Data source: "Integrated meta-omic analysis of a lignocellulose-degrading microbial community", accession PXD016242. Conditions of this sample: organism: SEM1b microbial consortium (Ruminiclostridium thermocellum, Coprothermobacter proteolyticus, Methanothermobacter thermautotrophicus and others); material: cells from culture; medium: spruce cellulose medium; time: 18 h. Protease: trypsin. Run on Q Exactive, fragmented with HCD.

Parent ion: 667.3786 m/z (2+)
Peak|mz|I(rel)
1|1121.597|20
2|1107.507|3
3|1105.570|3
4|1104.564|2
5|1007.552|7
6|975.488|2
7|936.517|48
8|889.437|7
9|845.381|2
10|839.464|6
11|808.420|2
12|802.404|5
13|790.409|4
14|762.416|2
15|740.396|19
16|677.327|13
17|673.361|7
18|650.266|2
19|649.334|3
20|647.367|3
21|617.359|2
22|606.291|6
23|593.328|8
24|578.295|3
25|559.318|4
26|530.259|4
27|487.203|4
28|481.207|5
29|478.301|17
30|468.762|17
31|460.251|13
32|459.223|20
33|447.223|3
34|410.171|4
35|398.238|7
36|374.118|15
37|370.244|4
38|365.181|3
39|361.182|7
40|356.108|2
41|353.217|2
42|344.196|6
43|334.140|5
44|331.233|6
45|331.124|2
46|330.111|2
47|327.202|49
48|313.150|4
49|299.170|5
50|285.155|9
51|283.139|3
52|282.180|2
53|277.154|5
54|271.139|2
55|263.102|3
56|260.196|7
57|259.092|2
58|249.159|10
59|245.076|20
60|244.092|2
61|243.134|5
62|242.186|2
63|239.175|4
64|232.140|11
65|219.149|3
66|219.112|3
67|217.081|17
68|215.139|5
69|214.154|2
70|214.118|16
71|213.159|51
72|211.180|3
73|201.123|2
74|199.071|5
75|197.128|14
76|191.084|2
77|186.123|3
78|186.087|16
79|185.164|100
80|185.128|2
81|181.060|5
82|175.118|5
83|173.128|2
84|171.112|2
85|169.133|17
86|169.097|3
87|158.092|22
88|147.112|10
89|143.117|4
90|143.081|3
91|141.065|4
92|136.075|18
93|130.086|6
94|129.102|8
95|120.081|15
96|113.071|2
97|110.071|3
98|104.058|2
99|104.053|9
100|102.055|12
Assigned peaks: {"y1": 147.112, "y2": 260.196, "y3": 331.233, "y4": 478.301, "y5": 593.328, "y6": 740.396, "y7": 839.464, "y8": 936.517, "y8²⁺": 468.762, "y9": 1007.552, "y10": 1121.597, "b2": 213.159, "b3": 327.202, "b4": 398.238, "y1-H2O": 129.102, "y1-NH3": 130.086, "y2-H2O": 242.186, "y8-NH3²⁺": 460.251, "y10-NH3": 1104.564, "a2": 185.164, "a4": 370.244, "int. NA-CO": 158.092, "int. AP": 169.097, "int. PV-CO": 169.133, "int. AL": 185.128, "int. NA": 186.087, "int. VN-CO": 186.123, "int. PV": 197.128, "int. VN": 214.118, "int. FA": 219.112, "int. FD": 263.102, "int. NAP": 283.139, "int. VNA": 285.155, "int. DFA": 334.140, "int. PVF": 344.196, "int. FDF": 410.171, "int. DFAL": 447.223, "int. PVFD": 459.223, "int. FDFA": 481.207, "int. PVFDF": 606.291, "int. PVFDFA": 677.327, "immonium F": 120.081, "y10-NH3 isotope": 1105.570}
First choice: IVNAPVFDFALK
Confidence in the match: secure, 99%
Modified residues: none; Calculated mass: 1332.7442 Da; Error: -1.1 ppm; Intensity explained: 68%; Cleavages seen: 10 of 11; Protein match: nicotinate phosphoribosyltransferase (pncB, B5Y9D9)
Looks chimeric with: DEEIYLESMSENVVEGR/3 at m/z 666.97, with y1 175.118, y2 232.140, b2 245.076, y3 361.182, b3 374.118, b4 487.203, y5 559.318, b5 650.266, y6 673.361, y7 802.404, y8 889.437, y10 1107.507